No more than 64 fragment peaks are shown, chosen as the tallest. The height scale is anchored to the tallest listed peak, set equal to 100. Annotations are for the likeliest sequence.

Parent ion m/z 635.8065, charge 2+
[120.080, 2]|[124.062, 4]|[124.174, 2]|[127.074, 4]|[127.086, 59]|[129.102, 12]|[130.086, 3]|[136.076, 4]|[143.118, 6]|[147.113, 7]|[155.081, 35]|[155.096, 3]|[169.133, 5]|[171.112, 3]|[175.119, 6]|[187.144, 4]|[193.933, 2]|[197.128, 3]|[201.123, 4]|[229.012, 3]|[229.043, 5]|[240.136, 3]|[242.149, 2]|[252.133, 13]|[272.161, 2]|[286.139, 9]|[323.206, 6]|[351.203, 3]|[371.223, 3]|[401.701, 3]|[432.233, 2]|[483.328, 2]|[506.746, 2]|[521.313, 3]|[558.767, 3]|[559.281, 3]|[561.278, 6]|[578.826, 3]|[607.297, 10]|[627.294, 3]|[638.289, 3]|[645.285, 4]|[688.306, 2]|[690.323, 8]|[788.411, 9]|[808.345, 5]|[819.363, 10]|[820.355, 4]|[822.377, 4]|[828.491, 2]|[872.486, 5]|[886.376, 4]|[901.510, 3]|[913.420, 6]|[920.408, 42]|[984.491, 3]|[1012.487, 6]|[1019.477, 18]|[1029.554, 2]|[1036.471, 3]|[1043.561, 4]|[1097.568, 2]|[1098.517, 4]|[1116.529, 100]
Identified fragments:
127.086  a2
155.081  b2
169.133  internal PV-CO
175.119  y1
197.128  internal PV
201.123  internal VT
252.133  b3
323.206  a4
351.203  b4
432.233  y3
558.767  y9++
561.278  y4
607.297  y10++
627.294  precursor-NH3++
690.323  y5
819.363  y6
920.408  y7
1019.477  y8
1098.517  y9-H2O
1116.529  y9
Top candidate: GPPVTEEEWAR, 0.99
Formula: C56H83N15O19 | Matched intensity: 67% | Bond coverage: 9 of 10 | Protein's organism: Homo sapiens | Residues the ladder does not order: W9-A10

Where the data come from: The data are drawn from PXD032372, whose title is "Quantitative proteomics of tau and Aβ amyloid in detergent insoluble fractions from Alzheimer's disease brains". The material is from Homo sapiens. Proteins were digested with trypsin. Setup: Orbitrap Eclipse, HCD.